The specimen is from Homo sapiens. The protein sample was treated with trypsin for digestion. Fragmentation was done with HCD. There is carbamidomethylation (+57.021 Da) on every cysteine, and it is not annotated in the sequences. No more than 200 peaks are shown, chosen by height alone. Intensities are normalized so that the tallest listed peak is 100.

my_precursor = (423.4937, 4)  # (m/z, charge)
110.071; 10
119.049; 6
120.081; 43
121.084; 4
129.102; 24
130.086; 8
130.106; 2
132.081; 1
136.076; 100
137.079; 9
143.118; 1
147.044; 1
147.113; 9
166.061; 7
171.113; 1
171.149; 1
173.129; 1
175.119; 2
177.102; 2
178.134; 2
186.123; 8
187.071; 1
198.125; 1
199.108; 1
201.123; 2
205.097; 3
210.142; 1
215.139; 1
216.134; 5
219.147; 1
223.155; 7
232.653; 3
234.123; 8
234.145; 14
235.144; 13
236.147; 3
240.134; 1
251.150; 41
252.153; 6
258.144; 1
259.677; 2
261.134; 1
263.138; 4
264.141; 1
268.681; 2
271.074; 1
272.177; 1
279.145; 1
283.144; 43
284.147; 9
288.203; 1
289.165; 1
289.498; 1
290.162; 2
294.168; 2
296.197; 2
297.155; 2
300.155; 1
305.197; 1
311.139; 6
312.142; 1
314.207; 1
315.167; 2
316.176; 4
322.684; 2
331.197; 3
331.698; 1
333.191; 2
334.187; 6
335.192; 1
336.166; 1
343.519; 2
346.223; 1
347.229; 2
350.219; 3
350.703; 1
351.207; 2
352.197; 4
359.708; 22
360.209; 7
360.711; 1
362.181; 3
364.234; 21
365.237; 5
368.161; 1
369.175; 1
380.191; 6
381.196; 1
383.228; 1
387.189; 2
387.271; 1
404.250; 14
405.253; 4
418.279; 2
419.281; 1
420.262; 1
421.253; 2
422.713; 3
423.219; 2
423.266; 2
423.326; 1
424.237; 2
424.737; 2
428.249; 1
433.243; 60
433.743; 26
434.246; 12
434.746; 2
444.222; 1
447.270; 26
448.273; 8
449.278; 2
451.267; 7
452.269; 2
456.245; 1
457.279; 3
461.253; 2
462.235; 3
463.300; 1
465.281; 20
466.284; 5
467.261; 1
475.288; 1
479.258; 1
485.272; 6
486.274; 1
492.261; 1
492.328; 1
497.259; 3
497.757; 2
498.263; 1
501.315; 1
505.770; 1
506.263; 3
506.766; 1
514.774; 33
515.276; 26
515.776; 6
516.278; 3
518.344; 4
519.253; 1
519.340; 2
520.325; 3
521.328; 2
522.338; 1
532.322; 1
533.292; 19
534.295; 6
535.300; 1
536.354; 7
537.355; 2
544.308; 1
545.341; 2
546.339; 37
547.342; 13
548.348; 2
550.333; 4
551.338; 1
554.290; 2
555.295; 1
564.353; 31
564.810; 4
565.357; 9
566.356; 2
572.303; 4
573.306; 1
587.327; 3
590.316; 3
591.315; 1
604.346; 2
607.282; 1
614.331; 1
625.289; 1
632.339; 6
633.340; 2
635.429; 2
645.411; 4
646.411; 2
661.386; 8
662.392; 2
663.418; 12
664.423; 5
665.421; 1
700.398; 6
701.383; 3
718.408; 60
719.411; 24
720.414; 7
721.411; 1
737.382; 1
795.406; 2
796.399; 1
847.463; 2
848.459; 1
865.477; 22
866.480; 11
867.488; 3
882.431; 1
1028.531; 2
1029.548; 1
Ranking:
* IHLTVVYFGKEGLSK, firm, 99%
PTMs: none
Chemical formula: C80H127N19O21
Backbone bonds with an ion: 13 of 14
From protein: Chondroitin sulfate N-acetylgalactosaminyltransferase 2 (CSGALNACT2, Q8N6G5)
Taxon: Homo sapiens
Measured neutral mass: 1689.946 Da
Explained peaks: 110.07 [immonium H]; 120.08 [immonium F]; 121.08 [immonium F 13C]; 129.10 [y1-H2O]; 130.09 [y1-NH3]; 130.11 [y1-H2O 13C]; 136.08 [immonium Y]; 137.08 [immonium Y 13C]; 143.12 [internal GL-CO]; 147.11 [y1]; 171.11 [internal GL]; 173.13 [internal TV-CO]; 177.10 [internal FG-CO]; 186.12 [internal GK]; 187.07 [internal EG]; 201.12 [internal TV]; 205.10 [internal FG]; 215.14 [internal LT]; 216.13 [y2-H2O]; 223.16 [a2]; 234.15 [y2]; 235.14 [internal VY-CO]; 236.15 [internal VY-CO 13C]; 251.15 [b2]; 252.15 [b2 13C]; 258.14 [y5-H2O 2+]; 263.14 [internal VY]; 264.14 [internal VY 13C]; 283.14 [internal YF-CO]; 284.15 [internal YF-CO 13C]; 289.17 [y8 3+]; 289.50 [y8 3+ 13C]; 296.20 [internal LTV-H2O]; 297.16 [internal GKE-H2O]; 300.16 [internal EGL]; 311.14 [internal YF]; 312.14 [internal YF 13C]; 314.21 [internal LTV]; 315.17 [internal GKE]; 322.68 [y6-NH3 2+]; 331.20 [y6 2+]; 331.70 [y6 2+ 13C]; 333.19 [internal FGK]; 334.19 [internal HLT-H2O]; 335.19 [internal HLT-H2O 13C]; 343.52 [y9 3+]; 346.22 [b3-H2O]; 347.23 [y3]; 350.70 [y7-H2O 2+]; 352.20 [internal HLT]; 359.71 [y7 2+]; 360.21 [y7 2+ 13C]; 360.71 [y7 2+ 13C2]; 364.23 [b3]; 365.24 [b3 13C]; 368.16 [internal YFG]; 387.19 [internal EGLS]; 404.25 [y4]; 405.25 [y4 13C]; 428.25 [internal KEGL]; 433.24 [y8 2+]; 433.74 [y8 2+ 13C]; 434.25 [y8 2+ 13C2]; 434.75 [y8 2+ 13C3]; 447.27 [b4-H2O]; 448.27 [b4-H2O 13C]; 449.28 [b4-H2O 13C2]; 451.27 [internal HLTV]; 452.27 [internal HLTV 13C]; 462.24 [internal FGKE]; 465.28 [b4]; 466.28 [b4 13C]; 505.77 [y9-H2O 2+]; 506.26 [y9-NH3 2+]; 506.77 [y9-NH3 2+ 13C]; 514.77 [y9 2+]; 515.28 [y9 2+ 13C]; 515.78 [y9 2+ 13C2]; 516.28 [y9 2+ 13C3]; 533.29 [y5]; 534.30 [y5 13C]; 535.30 [y5 13C2]; 536.35 [a5]; 537.36 [a5 13C]; 546.34 [b5-H2O]; 547.34 [b5-H2O 13C]; 548.35 [b5-H2O 13C2]; 564.35 [b5]; 565.36 [b5 13C]; 566.36 [b5 13C2]; 645.41 [b6-H2O]; 646.41 [b6-H2O 13C]; 661.39 [y6]; 662.39 [y6 13C]; 663.42 [b6]; 664.42 [b6 13C]; 665.42 [b6 13C2]; 700.40 [y7-H2O]; 701.38 [y7-NH3]; 718.41 [y7]; 719.41 [y7 13C]; 720.41 [y7 13C2]; 721.41 [y7 13C3]; 847.46 [y8-H2O]; 848.46 [y8-H2O 13C]; 865.48 [y8]; 866.48 [y8 13C]; 867.49 [y8 13C2]; 1028.53 [y9]